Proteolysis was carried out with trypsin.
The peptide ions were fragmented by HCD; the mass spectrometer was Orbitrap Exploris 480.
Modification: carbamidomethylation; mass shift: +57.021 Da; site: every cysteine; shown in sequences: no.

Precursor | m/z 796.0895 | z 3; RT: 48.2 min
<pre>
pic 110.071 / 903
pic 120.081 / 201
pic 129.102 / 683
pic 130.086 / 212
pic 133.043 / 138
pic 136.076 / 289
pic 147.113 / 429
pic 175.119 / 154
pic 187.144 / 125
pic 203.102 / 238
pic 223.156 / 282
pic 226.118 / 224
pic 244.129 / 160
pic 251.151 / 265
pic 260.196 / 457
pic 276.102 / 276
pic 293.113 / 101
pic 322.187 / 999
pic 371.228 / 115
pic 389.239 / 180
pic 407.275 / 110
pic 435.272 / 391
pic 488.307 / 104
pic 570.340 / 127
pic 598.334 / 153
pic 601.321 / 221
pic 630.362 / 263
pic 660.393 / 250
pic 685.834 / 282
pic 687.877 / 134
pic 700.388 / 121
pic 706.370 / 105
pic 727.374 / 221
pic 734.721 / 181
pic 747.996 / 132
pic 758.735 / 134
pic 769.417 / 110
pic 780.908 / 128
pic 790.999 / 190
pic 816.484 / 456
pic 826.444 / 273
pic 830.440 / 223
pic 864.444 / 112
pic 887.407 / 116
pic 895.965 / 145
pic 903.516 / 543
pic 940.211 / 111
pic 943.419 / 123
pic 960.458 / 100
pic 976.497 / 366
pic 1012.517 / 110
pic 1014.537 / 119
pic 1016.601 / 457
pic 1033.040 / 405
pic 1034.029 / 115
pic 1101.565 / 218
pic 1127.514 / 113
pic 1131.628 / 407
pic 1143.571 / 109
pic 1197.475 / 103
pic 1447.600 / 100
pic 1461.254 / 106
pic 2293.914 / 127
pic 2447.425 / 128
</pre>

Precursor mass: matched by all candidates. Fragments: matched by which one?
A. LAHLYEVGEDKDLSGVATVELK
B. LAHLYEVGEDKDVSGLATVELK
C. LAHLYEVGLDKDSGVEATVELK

A (LAHLYEVGEDKDLSGVATVELK). Matches among the b and y ions: 23 for A, 21 for B and 15 for C.

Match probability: 99%
Matched peaks:
| m/z | ion |
|---|---|
| 147.113 | y_1 |
| 260.196 | y_2 |
| 389.239 | y_3 |
| 488.307 | y_4 |
| 660.393 | y_6 |
| 816.484 | y_8 |
| 903.516 | y_9 |
| 1016.601 | y_10 |
| 1131.628 | y_11 |
| 630.362 | y_12²⁺ |
| 687.877 | y_13²⁺ |
| 780.908 | y_15²⁺ |
| 830.440 | y_16²⁺ |
| 976.497 | y_18²⁺ |
| 1033.040 | y_19²⁺ |
| 1101.565 | y_20²⁺ |
| 322.187 | b_3 |
| 435.272 | b_4 |
| 598.334 | b_5 |
| 727.374 | b_6 |
| 826.444 | b_7 |
| 1012.517 | b_9 |
| 685.834 | b_12²⁺ |
| 129.102 | y_1-H2O |
| 130.086 | y_1-NH3 |
| 371.228 | y_3-H2O |
| 407.275 | a_4 |
| 570.340 | a_5 |
| 223.156 | internal HL-CO |
| 244.129 | internal DK |
| 251.151 | internal HL |
| 293.113 | internal YE |
| 110.071 | imm. H |
| 136.076 | imm. Y |